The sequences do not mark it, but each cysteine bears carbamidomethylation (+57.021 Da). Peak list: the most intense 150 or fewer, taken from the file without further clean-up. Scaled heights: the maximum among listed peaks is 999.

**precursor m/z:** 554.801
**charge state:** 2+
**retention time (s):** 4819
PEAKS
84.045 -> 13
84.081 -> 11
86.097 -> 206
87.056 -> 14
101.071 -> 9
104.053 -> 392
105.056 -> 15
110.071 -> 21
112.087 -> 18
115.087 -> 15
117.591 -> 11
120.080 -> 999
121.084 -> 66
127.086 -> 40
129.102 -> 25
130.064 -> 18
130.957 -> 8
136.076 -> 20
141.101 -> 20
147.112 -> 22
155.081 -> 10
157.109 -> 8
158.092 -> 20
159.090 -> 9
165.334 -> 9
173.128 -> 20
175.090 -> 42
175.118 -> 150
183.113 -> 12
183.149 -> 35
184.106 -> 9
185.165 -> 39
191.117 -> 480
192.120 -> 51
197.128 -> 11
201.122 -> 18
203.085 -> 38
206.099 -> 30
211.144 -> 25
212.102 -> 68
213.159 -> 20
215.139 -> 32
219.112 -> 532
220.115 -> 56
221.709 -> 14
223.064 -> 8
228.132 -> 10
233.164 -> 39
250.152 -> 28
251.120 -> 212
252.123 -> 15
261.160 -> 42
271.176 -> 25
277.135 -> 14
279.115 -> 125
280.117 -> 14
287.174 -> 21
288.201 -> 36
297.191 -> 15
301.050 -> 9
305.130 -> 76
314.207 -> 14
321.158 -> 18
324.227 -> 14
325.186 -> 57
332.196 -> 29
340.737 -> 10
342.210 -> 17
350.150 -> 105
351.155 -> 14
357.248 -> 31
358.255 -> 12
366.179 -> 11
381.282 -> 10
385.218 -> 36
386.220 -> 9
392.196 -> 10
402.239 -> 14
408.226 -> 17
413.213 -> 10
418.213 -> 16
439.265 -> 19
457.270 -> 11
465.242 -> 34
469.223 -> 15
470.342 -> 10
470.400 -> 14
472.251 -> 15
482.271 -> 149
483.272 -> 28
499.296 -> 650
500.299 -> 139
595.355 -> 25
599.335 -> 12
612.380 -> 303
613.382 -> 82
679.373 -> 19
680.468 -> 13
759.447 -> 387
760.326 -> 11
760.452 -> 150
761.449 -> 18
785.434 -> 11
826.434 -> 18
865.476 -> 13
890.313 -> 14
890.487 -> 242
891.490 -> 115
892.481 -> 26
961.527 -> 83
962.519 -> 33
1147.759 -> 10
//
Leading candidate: FAMFLPNLR
Posterior probability: 0.99
Also possible: none
Elemental formula: C53H81N13O11S | Matched intensity: 85% | Backbone bonds with an ion: 7 of 8 | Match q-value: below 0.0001 | Precursor neutral mass: 1107.587 Da
Interpreted peaks: 120.080 = F immonium, 499.296 = y4, 219.112 = b2, 191.117 = a2, 104.053 = M immonium, 759.447 = y6, 612.380 = y5, 890.487 = y7, 251.120 = MF-CO internal, 86.097 = L/I immonium, 175.118 = y1, 760.452 = y6 M+1, 482.271 = y4-NH3, 500.299 = y4 M+1, 279.115 = MF internal, 891.490 = y7 M+1, 350.150 = b3, 961.527 = y8, 613.382 = y5 M+1, 212.102 = PN internal, 121.084 = F immonium M+1, 325.186 = LPN internal, 220.115 = b2 M+1, 192.120 = a2 M+1, 261.160 = FL internal, 175.090 = AM-CO internal, 233.164 = FL-CO internal, 203.085 = AM internal, 288.201 = y2, 385.218 = y3-NH3, 183.149 = LP-CO internal, 250.152 = y4(2+), 483.272 = y4-NH3 M+1, 271.176 = y2-NH3, 211.144 = LP internal, 595.355 = y5-NH3, 158.092 = y1-NH3, 761.449 = y6 M+2, 112.087 = R-NH3 immonium, 252.123 = MF-CO internal M+1, 472.251 = FLPN internal, 105.056 = M immonium M+1, 351.155 = b3 M+1, 280.117 = MF internal M+1, 87.056 = N immonium, 228.132 = NL internal, 392.196 = MFL internal, 184.106 = PN-CO internal, 386.220 = y3-NH3 M+1, 157.109 = y1-H2O

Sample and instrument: In terms of species, the sample is from Nitrospira moscoviensis. Experimental condition: run type: fraction series; strain: M-1; genome: NZ_CP011801.1; material: cells; medium: NOB mineral salts medium with nitrite; setting: membrane bioreactor, steady state; extract: soluble protein fraction, high pH reversed-phase fractionated; fraction: high pH fraction 8. The protein sample was treated with trypsin for digestion. Spectra from Q Exactive.